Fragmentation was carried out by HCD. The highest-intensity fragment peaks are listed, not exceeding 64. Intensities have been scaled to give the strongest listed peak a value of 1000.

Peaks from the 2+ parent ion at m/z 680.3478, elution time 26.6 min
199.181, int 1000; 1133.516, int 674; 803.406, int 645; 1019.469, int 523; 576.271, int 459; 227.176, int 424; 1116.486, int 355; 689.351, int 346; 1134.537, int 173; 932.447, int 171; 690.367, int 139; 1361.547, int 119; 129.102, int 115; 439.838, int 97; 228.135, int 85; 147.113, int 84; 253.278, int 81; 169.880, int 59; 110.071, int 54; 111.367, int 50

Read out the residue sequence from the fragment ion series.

Precursor m/z 680.3478 at 2+ works out to 1358.681 Da neutral mass.

Starting from water plus a proton (19.018), the y series reads from the C-terminus:
y1 147.113: +128.095 = K
y? 576.271: +429.158 = a gap, left open
y? 689.351: +113.080 = L/I
y? 803.406: +114.055 = N
y? 932.447: +129.041 = E
y? 1019.469: +87.022 = S
y? 1133.516: +114.047 = N
What remains between the final y ion and the whole peptide (MH+)? 226.17 = tentatively L/I + L/I

Together the steps give [226.17 Da]NSENL[429.158 Da]K, with each open stretch written as its mass. Read L as L or I.

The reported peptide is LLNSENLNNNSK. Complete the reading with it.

The gap of 226.17 is LL, calculated 226.168.
The gap of 429.158 is NNNS, calculated 429.161.
Total: 1358.679 Da calculated, 1358.681 Da from the precursor.

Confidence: confident, 99%
Identified fragments: 147.113 (y1); 576.271 (y5); 689.351 (y6); 803.406 (y7); 932.447 (y8); 1019.469 (y9); 1133.516 (y10); 227.176 (b2); 129.102 (y1-H2O); 1116.486 (y10-NH3); 199.181 (a2); 228.135 (LN internal)